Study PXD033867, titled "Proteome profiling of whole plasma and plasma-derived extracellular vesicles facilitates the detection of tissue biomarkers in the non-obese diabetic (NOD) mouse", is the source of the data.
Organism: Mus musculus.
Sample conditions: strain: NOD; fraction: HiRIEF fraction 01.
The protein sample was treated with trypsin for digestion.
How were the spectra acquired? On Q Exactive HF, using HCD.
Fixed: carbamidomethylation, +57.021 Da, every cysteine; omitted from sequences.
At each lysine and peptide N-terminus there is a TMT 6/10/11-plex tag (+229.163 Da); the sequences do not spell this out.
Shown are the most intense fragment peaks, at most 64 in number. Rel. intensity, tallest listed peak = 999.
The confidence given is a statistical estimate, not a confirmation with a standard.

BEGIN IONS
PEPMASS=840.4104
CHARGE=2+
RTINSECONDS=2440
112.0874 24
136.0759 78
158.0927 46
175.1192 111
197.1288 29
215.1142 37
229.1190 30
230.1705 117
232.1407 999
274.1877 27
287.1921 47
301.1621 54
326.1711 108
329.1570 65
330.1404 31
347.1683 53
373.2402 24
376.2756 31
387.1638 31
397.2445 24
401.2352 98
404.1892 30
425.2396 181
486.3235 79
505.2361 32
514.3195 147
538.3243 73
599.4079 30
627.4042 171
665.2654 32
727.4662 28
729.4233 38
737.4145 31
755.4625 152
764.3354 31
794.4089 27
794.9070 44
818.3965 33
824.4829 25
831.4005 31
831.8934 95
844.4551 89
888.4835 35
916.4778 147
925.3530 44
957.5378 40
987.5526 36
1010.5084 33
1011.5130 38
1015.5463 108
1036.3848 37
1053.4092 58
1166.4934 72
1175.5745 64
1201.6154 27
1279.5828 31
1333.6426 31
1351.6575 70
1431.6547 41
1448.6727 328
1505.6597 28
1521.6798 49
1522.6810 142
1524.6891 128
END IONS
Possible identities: {"GNLLQ(+0.98)CVCTGN(+0.98)GR": 0.80, "anything else": 0.20}
Precursor neutral mass: 1678.806 Da
Identified fragments:
y_1+: 175.1192
y_2+: 232.1407
y_3+: 347.1683
y_4+: 404.1892
y_5+: 505.2361
y_6+: 665.2654
y_7+: 764.3354
y_9+: 1053.4092
y_10+: 1166.4934
y_11+: 1279.5828
b_1+: 287.1921
b_2+: 401.2352
b_3+: 514.3195
b_4+: 627.4042
b_6+: 916.4778
b_7+: 1015.5463
b_8+: 1175.5745
b_10+: 1333.6426
b_11+: 1448.6727
y_1-NH3+: 158.0927
y_2-NH3+: 215.1142
y_3-H2O+: 329.1570
y_3-NH3+: 330.1404
y_4-NH3+: 387.1638
y_9-NH3+: 1036.3848
b_11-NH3+: 1431.6547
a_2+: 373.2402
a_3+: 486.3235
a_4+: 599.4079
a_6+: 888.4835
a_7+: 987.5526
parent-H2O++: 831.4005
parent-NH3++: 831.8934
R-NH3 immonium: 112.0874
tag ion: 230.1705